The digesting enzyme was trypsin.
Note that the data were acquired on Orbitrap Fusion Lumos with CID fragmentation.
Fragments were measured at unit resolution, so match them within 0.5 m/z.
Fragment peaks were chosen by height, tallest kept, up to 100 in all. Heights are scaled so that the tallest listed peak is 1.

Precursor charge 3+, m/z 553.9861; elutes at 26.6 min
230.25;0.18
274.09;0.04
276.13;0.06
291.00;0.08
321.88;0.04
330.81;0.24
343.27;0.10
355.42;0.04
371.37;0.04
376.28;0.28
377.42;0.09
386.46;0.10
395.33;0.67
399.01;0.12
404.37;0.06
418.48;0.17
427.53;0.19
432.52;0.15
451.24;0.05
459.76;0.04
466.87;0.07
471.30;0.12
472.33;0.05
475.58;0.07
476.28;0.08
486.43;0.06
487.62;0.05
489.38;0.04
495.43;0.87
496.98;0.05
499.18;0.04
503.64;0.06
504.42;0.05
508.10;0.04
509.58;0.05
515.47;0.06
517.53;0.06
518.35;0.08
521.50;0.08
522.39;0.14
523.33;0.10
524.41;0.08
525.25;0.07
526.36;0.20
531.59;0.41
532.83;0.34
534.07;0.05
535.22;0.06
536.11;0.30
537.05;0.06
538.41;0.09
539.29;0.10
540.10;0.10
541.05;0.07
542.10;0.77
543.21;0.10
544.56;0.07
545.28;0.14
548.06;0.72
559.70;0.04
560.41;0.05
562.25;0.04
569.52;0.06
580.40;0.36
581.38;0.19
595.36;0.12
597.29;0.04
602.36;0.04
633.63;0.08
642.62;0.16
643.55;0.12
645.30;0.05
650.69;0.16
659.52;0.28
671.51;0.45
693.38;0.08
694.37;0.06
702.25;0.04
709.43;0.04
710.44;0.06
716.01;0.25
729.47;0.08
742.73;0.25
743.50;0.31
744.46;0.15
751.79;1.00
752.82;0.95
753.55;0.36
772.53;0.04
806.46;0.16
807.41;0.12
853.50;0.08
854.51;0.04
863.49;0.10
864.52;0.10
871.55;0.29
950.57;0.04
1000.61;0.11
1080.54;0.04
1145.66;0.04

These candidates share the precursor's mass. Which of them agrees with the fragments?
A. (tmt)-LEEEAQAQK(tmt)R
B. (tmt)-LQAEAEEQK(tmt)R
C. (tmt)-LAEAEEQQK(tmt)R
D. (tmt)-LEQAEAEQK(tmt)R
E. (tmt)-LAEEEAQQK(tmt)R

B fits best. How many b and y ions match? 7 for A, 16 for B, 10 for C, 11 for D and 8 for E.

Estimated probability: 99%
Assignments:
- y4++, 395.33
- y6++ +AE, 495.43
- y8++ +AE, 595.36
- y9++ +Q, 659.52
- b1 +(tmt)-L, 343.27
- b2 +Q, 471.30
- b4 +AE, 671.51
- b6 +AE, 871.55
- b7 +E, 1000.61
- b9++ +QK(tmt), 743.50
- y2-NH3, 515.47
- y3-H2O, 642.62
- b6-H2O++, 427.53
- y6+++ or y3++, 330.81
- parent-H2O+++, 548.06
- b2 13C, 472.33